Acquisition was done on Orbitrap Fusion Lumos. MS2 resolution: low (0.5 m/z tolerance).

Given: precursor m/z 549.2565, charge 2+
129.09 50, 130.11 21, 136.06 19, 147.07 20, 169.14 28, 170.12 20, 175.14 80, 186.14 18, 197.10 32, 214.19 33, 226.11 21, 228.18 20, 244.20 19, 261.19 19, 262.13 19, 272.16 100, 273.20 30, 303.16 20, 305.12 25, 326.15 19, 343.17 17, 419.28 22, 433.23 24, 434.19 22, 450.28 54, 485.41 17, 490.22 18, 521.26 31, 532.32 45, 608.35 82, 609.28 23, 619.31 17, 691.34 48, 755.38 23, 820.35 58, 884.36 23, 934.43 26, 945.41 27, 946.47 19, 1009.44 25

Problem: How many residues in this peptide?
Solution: Number of residues: 9.

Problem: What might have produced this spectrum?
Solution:
* VNEM[Oxidation]SAFQR | almost certain

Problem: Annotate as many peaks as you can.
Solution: 175.14 y1, 186.14 a2, 197.10 b2-NH3, 214.19 b2, 261.19 y4++, 303.16 y2, 326.15 b3-NH3, 343.17 b3, 433.23 y3-NH3, 450.28 y3, 490.22 b4, 521.26 y4, 608.35 y5, 609.28 y5 isotope, 755.38 y6, 884.36 y7

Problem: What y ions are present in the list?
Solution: y1, y2, y3, y4, y5, y6 and y7.

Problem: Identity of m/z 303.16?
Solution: Ion y2 is the peak at m/z 303.16: the last 2 residues (QR), charge 1+.

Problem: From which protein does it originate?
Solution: Fatty acid CoA ligase Acsl3 (Acsl3, Q9CZW4), residues 398 to 406.

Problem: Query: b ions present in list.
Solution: b2, b3 and b4.